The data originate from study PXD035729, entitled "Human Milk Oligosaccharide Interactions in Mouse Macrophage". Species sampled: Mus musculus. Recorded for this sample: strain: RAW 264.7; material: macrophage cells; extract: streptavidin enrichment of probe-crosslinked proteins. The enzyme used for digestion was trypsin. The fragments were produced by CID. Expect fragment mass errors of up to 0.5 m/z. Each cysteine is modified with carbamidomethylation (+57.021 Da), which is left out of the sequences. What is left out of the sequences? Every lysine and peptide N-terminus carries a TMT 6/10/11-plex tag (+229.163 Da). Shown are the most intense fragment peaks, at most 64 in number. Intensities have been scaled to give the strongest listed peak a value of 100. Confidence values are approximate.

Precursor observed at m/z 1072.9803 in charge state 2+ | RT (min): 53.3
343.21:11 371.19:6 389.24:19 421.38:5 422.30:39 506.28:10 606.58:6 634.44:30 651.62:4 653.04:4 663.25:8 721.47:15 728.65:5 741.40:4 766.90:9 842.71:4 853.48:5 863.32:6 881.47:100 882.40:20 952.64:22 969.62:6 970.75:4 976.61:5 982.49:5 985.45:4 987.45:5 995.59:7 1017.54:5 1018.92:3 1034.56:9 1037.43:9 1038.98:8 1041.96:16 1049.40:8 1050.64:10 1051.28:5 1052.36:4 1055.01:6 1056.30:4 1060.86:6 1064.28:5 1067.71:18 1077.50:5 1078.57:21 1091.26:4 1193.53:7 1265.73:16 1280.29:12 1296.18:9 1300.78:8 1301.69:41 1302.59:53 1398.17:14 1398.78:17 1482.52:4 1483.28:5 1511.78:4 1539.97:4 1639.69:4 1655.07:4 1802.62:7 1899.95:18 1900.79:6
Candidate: LYQSCADPTGCGTGSDAR - 99%
Modified residues: only the fixed ones; Formula: C83[13C]4H138N25[15N]O33S2; Precursor mass error: -0.2 ppm; Intensity explained: 46%; Bonds covered: 11 of 17; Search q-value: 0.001; Source protein: Dipeptidyl peptidase 2 (Dpp7, Q9ET22); Protein's organism: Mus musculus; Measured neutral mass: 2143.946 Da
Fragment annotation: 663.25 y7, 1078.57 y11, 1193.53 y12, 1639.69 y16, 1802.62 y17, 506.28 b2, 634.44 b3, 721.47 b4, 881.47 b5, 952.64 b6, 1067.71 b7, 1265.73 b9, 1539.97 b12, 1899.95 b16, 1049.40 b7-H2O, 1050.64 b7-NH3, 853.48 a5, 343.21 b1 or y3-H2O, 1064.28 prec-H2O 2+, 882.40 b5 M+1, 1900.79 b16 M+1